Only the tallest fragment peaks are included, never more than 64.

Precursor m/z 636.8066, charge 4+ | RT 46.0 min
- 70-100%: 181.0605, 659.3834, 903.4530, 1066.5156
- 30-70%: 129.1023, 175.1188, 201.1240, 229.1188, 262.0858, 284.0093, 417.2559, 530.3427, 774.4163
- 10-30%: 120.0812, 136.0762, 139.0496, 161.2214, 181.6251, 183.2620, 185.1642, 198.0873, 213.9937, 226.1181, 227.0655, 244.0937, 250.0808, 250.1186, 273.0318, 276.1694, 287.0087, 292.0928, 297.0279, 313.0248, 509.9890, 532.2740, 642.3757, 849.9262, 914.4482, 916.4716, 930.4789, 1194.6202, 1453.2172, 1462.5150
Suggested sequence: N[Deamidated]MEDLVEDFKKKYEDEINKR
Reliability: favoured
Runners-up: NMEDLVEDFKKKYEDEINKR as its M+1 isotope (outside chance)
Protein match: Keratin, type II cytoskeletal 3 (KRT3, P12035)
Organism: Homo sapiens
Marked peaks under the best match: 120.0812 immonium F; 136.0762 immonium Y; 175.1188 y1; 201.1240 internal DL-CO; 229.1188 internal DL; 276.1694 internal FK; 417.2559 y3; 530.3427 y4; 659.3834 y5; 774.4163 y6; 903.4530 y7; 1066.5156 y8; 1194.6202 y9

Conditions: The analysed material came from Homo sapiens. The protease used was trypsin. These are HCD spectra.